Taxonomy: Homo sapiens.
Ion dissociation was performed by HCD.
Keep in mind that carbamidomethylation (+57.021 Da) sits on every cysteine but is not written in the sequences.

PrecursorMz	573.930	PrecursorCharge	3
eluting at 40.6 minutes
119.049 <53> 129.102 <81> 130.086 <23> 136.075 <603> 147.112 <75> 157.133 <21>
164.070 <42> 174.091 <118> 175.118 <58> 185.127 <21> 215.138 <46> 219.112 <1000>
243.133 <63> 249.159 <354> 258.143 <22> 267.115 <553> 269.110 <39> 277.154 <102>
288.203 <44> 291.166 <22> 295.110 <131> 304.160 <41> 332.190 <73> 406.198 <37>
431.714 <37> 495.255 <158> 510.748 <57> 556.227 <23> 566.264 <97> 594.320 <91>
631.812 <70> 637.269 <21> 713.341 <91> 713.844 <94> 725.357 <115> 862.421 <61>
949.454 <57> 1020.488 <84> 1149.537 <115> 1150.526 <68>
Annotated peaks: 147.11 -> y1 +K, 332.19 -> y3 +GQ, 495.26 -> y4 +Y, 594.32 -> y5 +V, 725.36 -> y6 +M, 862.42 -> y7 +H, 431.71 -> y7++, 949.45 -> y8 +S, 1020.49 -> y9 +A, 510.75 -> y9++, 1149.54 -> y10 +E, 631.81 -> y11++ +I, 713.34 -> y12++ +Y, 295.11 -> b2 +YM, 129.10 -> y1-H2O, 130.09 -> y1-NH3, 258.14 -> y2-NH3, 566.26 -> y10-H2O++, 267.12 -> a2, 215.14 -> IE-CO internal, 243.13 -> IE internal, 249.16 -> YI-CO internal, 277.15 -> YI internal, 406.20 -> YIE internal, 136.08 -> imm Y, 713.84 -> y12++ M+1
Proposed peptide: YMYIEASHMVYGQK
Probability correct: 99%
Lower-ranked matches: nothing close
Mods: none | Elemental formula: C78H114N18O22S2 | Matched intensity: 68% | Backbone bonds with an ion: 11 of 13 | Protein: MAM domain-containing protein 2 (MAMDC2, Q7Z304) | Species: Homo sapiens